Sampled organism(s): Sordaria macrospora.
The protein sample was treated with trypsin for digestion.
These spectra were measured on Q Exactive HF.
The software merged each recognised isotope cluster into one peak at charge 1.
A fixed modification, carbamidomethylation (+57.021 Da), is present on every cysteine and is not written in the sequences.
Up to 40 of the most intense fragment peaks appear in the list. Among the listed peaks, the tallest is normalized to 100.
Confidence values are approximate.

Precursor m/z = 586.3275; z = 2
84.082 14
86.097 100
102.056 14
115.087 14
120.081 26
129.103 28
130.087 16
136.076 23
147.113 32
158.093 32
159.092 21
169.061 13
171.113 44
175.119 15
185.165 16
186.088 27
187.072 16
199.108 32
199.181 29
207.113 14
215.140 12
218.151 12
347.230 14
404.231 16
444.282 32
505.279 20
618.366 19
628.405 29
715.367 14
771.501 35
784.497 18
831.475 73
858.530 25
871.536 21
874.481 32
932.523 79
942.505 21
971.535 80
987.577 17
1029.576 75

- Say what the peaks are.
  147.11 -> y1, 218.15 -> y2, 404.23 -> y3, 505.28 -> y4, 618.37 -> y5, 831.48 -> y8, 932.52 -> y9, 1029.58 -> y10, 129.10 -> y1-H2O, 130.09 -> y1-NH3, 115.09 -> a2, 171.11 -> int(PT-CO), 199.11 -> int(PT), 215.14 -> int(LT), 84.08 -> immonium K-NH3, 86.10 -> immonium L/I, 159.09 -> immonium W

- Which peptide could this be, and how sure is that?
  AAPTGGVLTWAK - secure, 99%

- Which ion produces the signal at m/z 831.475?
  What appears at m/z 831.475 is y8, namely the last 8 residues (GGVLTWAK), charge 1+.

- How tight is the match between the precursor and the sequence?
  Calculated m/z: 586.3271; error: +0.6 ppm.

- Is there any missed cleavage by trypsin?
  No, none.

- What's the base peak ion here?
  m/z 86.097, ion immonium L/I, the immonium ion of leucine or isoleucine.